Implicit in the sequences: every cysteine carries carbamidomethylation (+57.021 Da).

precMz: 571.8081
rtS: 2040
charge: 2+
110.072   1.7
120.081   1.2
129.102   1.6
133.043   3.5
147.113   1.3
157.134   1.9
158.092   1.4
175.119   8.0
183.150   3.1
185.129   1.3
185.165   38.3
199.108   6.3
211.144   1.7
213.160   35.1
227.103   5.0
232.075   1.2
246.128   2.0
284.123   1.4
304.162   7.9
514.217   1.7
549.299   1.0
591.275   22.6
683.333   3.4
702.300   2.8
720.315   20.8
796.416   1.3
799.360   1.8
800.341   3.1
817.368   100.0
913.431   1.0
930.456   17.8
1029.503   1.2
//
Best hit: LVLPEGTEER (prob. 99%)
Modifications: none
Elemental formula: C49H83N13O18
Monoisotopic mass: 1141.5979 Da
Explained intensity: 93%
Bonds covered: 6 of 9
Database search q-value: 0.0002
From protein: Phosphate acetyltransferase (pta, S6A3H8)
Position in protein: 18-27
Precursor neutral mass: 1141.602 Da
Fragment annotation:
y1-NH3+ 158.09
y1+ 175.12
internal LP-CO 183.15
a2+ 185.17
internal PE-CO 199.11
internal LP 211.14
b2+ 213.16
internal PE 227.10
internal PEG 284.12
y2+ 304.16
internal PEGTE 514.22
y5+ 591.28
y6-H2O+ 702.30
y6+ 720.32
y7-H2O+ 799.36
y7-NH3+ 800.34
y7+ 817.37
y8-NH3+ 913.43
y8+ 930.46

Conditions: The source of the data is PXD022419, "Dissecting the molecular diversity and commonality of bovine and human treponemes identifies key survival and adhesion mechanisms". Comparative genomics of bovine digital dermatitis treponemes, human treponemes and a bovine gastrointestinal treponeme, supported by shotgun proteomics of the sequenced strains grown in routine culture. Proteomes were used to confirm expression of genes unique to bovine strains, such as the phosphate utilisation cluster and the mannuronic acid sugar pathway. Recorded for this sample: organism: Treponema pedis; material: cell pellet. Digestion was done with trypsin. Data acquired on Q Exactive.